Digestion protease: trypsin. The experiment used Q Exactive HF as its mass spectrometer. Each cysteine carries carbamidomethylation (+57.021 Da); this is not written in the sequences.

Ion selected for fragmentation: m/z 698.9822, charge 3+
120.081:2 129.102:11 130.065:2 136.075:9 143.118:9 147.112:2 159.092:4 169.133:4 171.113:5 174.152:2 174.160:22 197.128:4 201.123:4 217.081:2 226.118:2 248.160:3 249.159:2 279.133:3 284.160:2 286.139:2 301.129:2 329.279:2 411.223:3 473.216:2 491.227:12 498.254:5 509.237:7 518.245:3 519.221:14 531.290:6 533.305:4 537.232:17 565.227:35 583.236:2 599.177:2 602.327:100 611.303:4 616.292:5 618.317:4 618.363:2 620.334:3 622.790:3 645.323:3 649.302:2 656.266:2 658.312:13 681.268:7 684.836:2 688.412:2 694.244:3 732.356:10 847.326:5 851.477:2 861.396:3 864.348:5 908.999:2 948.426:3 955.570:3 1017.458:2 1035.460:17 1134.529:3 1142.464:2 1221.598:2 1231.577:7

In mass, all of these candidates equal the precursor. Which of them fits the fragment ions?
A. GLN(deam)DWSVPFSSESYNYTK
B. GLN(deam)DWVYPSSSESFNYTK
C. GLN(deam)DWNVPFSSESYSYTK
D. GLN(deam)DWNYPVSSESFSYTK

Answer: D (GLN(deam)DWNYPVSSESFSYTK). The matched b and y ions number 6 for A, 5 for B, 6 for C and 15 for D.

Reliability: probable, 95%
Fragment assignments: 147.11 y1, 248.16 y2, 411.22 y3, 498.25 y4, 645.32 y5, 732.36 y6, 861.40 y7, 948.43 y8, 1035.46 y9, 1134.53 y10, 1231.58 y11, 616.29 y11++, 171.11 b2, 286.14 b3, 864.35 b7, 129.10 y1-H2O, 1017.46 y9-H2O, 847.33 b7-NH3, 143.12 a2, 284.16 internal PVS, 120.08 immonium F, 136.08 immonium Y, 159.09 immonium W